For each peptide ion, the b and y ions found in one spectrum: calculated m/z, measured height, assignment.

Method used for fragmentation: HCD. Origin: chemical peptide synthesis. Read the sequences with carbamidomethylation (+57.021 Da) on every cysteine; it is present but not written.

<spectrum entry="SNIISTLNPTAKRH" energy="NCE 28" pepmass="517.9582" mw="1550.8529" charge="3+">
<MZ>156.077 202.082 306.682 312.178 315.166 355.209 412.230 428.250 440.273 468.772 511.310 515.282 519.296 562.812 612.358 619.354 675.896 709.410 732.918 823.453 936.537 1037.585 1124.617</MZ>
<i>8 98 1 2 35 6 8 3 1 9 2 1 15 100 1 75 21 16 1 5 1 1 1</i>
<assignment>"y1" "b2" "y5++" "y2" "b3" "y6++" "y7++" "b4" "y3" "y8++" "y4" "b5" "y9++" "y10++" "y5" "y11++" "y12++" "y6" "y13++" "y7" "y8" "y9" "y10"</assignment>
</spectrum>

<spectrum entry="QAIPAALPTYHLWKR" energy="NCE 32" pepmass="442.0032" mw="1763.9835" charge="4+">
<MZ>175.119 200.103 301.692 303.214 313.187 367.538 370.222 410.240 451.753 481.277 484.942 489.293 502.277 550.804 552.314 602.377 607.346 739.436 902.500 1003.547 1100.600</MZ>
<i>18 10 3 6 30 25 21 4 18 12 1 23 31 100 48 29 3 30 22 14 2</i>
<assignment>"y1" "b2" "y4++" "y2" "b3" "y8+++" "y5++" "b4" "y6++" "b5" "y12+++" "y3" "y7++" "y8++" "b6" "y4" "y9++" "y5" "y6" "y7" "y8"</assignment>
</spectrum>

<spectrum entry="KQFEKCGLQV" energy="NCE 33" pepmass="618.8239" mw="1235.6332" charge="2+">
<MZ>118.086 246.145 257.161 404.229 439.713 496.255 533.272 560.284 576.281 661.367 704.376 821.397 833.419 878.419 980.487 991.503 1108.546 1119.562</MZ>
<i>9 43 36 23 6 20 35 28 18 19 41 8 34 13 100 69 27 8</i>
<assignment>"y1" "y2" "b2" "b3" "b7++" "b8++" "b4" "b9++" "y5" "b5" "y6" "b6" "y7" "b7" "y8" "b8" "y9" "b9"</assignment>
</spectrum>

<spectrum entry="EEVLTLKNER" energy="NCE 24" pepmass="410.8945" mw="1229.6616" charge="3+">
<MZ>175.119 209.606 259.092 273.653 304.162 330.195 358.161 380.719 418.204 437.261 464.261 486.795 546.299 551.317 659.383 760.431 873.515</MZ>
<i>3 1 2 7 1 15 1 92 12 100 1 55 18 6 8 8 1</i>
<assignment>"y1" "y3++" "b2" "y4++" "y2" "y5++" "b3" "y6++" "y3" "y7++" "b8++" "y8++" "y4" "y9++" "y5" "y6" "y7"</assignment>
</spectrum>

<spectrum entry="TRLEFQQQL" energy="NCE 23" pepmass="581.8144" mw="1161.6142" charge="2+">
<MZ>132.102 258.156 260.160 324.179 371.240 388.208 388.219 452.238 500.283 516.267 516.278 647.351 663.346 775.410 792.389 903.468 905.473 1031.527</MZ>
<i>7 14 33 1 5 33 33 59 46 90 90 51 10 100 1 90 6 16</i>
<assignment>"y1" "b2" "y2" "b5++" "b3" "b6++" "y3" "b7++" "b4" "b8++" "y4" "b5" "y5" "b6" "y6" "b7" "y7" "b8"</assignment>
</spectrum>

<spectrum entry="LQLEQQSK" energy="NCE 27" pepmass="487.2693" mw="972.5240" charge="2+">
<MZ>147.113 234.145 242.150 355.234 430.727 490.262 619.305 732.389 860.447</MZ>
<i>17 5 53 6 9 11 25 100 6</i>
<assignment>"y1" "y2" "b2" "b3" "y7++" "y4" "y5" "y6" "y7"</assignment>
</spectrum>

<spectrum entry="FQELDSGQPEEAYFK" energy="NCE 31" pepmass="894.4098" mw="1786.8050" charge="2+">
<MZ>147.113 276.134 294.181 405.177 457.245 518.261 528.282 633.288 657.324 720.320 777.341 786.367 883.420 905.400 1011.478 1068.500 1155.532 1270.559 1383.643 1512.685</MZ>
<i>8 87 20 54 18 7 21 5 15 2 2 3 100 5 4 22 29 34 17 17</i>
<assignment>"y1" "b2" "y2" "b3" "y3" "b4" "y4" "b5" "y5" "b6" "b7" "y6" "y7" "b8" "y8" "y9" "y10" "y11" "y12" "y13"</assignment>
</spectrum>